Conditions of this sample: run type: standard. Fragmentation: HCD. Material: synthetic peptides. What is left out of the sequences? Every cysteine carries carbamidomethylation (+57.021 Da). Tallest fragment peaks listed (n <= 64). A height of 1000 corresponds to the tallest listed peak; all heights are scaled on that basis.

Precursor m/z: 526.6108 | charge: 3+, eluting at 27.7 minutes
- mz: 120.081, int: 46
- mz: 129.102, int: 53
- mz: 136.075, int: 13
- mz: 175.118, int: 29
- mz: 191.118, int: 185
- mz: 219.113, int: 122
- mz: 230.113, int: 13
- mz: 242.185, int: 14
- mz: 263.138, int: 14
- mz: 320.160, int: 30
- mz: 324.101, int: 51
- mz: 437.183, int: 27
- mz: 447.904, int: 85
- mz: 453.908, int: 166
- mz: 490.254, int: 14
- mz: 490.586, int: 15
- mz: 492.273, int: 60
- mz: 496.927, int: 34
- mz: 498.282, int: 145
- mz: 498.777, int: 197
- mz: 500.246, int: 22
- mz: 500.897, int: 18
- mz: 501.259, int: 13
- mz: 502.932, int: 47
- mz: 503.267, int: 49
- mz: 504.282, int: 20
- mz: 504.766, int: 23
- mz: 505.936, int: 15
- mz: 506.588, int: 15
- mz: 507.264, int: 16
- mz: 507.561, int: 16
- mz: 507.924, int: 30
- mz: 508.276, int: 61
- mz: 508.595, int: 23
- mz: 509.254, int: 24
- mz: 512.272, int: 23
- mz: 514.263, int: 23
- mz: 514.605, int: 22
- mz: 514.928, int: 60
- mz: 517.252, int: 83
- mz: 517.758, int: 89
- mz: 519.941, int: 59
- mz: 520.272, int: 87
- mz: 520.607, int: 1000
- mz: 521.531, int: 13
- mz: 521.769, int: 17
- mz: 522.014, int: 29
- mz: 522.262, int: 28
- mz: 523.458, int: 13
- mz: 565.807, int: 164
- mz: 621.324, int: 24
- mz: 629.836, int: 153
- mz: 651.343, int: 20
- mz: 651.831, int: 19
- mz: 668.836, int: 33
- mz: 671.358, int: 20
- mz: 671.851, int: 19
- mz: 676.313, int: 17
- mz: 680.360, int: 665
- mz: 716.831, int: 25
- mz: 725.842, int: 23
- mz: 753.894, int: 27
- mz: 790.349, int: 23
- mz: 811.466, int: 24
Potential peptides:
* AFTQFSNLTQHKR (prob. 99%)
Precursor mass error: -0.3 ppm | Explained intensity: 62% | Bond coverage: 6 of 12 | Order not fixed by the main ion series: S6-K12
Peak annotations:
- mz: 120.081, int: 46 (immonium F)
- mz: 129.102, int: 53 (?)
- mz: 136.075, int: 13 (?)
- mz: 175.118, int: 29 (y1)
- mz: 191.118, int: 185 (a2)
- mz: 219.113, int: 122 (b2)
- mz: 230.113, int: 13 (internal TQ)
- mz: 242.185, int: 14 (?)
- mz: 263.138, int: 14 (?)
- mz: 320.160, int: 30 (b3)
- mz: 324.101, int: 51 (?)
- mz: 437.183, int: 27 (?)
- mz: 447.904, int: 85 (?)
- mz: 453.908, int: 166 (y11+++)
- mz: 490.254, int: 14 (?)
- mz: 490.586, int: 15 (?)
- mz: 492.273, int: 60 (y8++)
- mz: 496.927, int: 34 (?)
- mz: 498.282, int: 145 (?)
- mz: 498.777, int: 197 (?)
- mz: 500.246, int: 22 (?)
- mz: 500.897, int: 18 (?)
- mz: 501.259, int: 13 (?)
- mz: 502.932, int: 47 (y12+++)
- mz: 503.267, int: 49 (y12+++ isotope)
- mz: 504.282, int: 20 (?)
- mz: 504.766, int: 23 (?)
- mz: 505.936, int: 15 (?)
- mz: 506.588, int: 15 (?)
- mz: 507.264, int: 16 (?)
- mz: 507.561, int: 16 (?)
- mz: 507.924, int: 30 (?)
- mz: 508.276, int: 61 (?)
- mz: 508.595, int: 23 (?)
- mz: 509.254, int: 24 (?)
- mz: 512.272, int: 23 (?)
- mz: 514.263, int: 23 (?)
- mz: 514.605, int: 22 (?)
- mz: 514.928, int: 60 (?)
- mz: 517.252, int: 83 (?)
- mz: 517.758, int: 89 (?)
- mz: 519.941, int: 59 (?)
- mz: 520.272, int: 87 (?)
- mz: 520.607, int: 1000 (p-H2O+++)
- mz: 521.531, int: 13 (?)
- mz: 521.769, int: 17 (?)
- mz: 522.014, int: 29 (?)
- mz: 522.262, int: 28 (?)
- mz: 523.458, int: 13 (?)
- mz: 565.807, int: 164 (y9++)
- mz: 621.324, int: 24 (y10-NH3++)
- mz: 629.836, int: 153 (y10++)
- mz: 651.343, int: 20 (?)
- mz: 651.831, int: 19 (?)
- mz: 668.836, int: 33 (?)
- mz: 671.358, int: 20 (y11-H2O++)
- mz: 671.851, int: 19 (y11-NH3++)
- mz: 676.313, int: 17 (?)
- mz: 680.360, int: 665 (y11++)
- mz: 716.831, int: 25 (?)
- mz: 725.842, int: 23 (?)
- mz: 753.894, int: 27 (y12++)
- mz: 790.349, int: 23 (?)
- mz: 811.466, int: 24 (?)